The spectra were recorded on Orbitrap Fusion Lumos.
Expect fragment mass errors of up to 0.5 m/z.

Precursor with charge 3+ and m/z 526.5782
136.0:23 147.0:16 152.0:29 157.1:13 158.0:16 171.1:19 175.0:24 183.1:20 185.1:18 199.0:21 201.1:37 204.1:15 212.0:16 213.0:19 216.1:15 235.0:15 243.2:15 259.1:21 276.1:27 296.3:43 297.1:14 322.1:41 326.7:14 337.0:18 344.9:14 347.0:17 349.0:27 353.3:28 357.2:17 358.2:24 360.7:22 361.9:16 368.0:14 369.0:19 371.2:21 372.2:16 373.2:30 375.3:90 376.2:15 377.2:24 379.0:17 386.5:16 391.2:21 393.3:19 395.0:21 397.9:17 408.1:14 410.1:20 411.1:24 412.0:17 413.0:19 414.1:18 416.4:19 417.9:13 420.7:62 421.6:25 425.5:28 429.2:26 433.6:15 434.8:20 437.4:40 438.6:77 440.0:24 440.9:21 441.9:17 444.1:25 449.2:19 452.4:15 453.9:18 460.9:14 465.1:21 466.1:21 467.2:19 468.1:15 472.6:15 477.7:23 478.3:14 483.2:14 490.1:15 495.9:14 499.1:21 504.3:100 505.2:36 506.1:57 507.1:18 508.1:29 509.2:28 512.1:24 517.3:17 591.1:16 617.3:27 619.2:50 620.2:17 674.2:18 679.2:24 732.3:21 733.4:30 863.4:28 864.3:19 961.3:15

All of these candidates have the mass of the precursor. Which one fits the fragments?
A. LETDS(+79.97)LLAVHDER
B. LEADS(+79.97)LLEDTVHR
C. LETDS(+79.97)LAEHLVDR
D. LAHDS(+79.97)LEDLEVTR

Option D: LAHDS(+79.97)LEDLEVTR. Matching the b and y ions to the spectrum gives 4 for A, 8 for B, 4 for C and 10 for D.

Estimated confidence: 0.99
What each peak is: 157.1 = a2 or y1-H2O | 175.0 = y1 | 185.1 = b2 | 276.1 = y2 | 322.1 = b3 | 357.2 = y3-H2O | 375.3 = y3 | 376.2 = y3+i | 504.3 = y4 | 505.2 = y4+i | 617.3 = y5 | 732.3 = y6 | 863.4 = b8-H3PO4 | 864.3 = b8-H3PO4+i | 961.3 = b8